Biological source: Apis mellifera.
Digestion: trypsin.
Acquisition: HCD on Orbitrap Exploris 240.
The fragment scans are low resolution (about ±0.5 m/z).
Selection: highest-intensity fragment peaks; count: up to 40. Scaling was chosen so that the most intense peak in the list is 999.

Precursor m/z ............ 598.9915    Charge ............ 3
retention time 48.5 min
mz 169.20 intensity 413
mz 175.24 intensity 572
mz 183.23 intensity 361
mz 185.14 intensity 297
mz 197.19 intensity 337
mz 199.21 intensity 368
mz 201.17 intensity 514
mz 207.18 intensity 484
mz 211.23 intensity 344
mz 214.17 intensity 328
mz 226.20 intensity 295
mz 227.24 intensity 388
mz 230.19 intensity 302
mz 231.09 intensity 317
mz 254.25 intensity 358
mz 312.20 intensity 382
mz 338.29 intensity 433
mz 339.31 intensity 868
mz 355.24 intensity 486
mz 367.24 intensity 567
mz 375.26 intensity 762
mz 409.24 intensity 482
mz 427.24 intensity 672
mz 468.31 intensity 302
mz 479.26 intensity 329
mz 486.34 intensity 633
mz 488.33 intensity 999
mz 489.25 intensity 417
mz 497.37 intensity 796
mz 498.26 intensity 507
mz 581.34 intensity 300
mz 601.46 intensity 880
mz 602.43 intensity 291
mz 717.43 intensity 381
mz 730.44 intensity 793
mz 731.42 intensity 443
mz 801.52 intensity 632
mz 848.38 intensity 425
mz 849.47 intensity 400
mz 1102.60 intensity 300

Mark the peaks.
y1 175.24, y3 375.26, y4 488.33, y5 601.46, y6 730.44, y7 801.52, y10 1102.60, b3 355.24, b5 497.37, a2 214.17, y4+i 489.25, y5+i 602.43, y6+i 731.42

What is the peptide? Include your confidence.
QLLAAPVDDAAEILAER (0.99)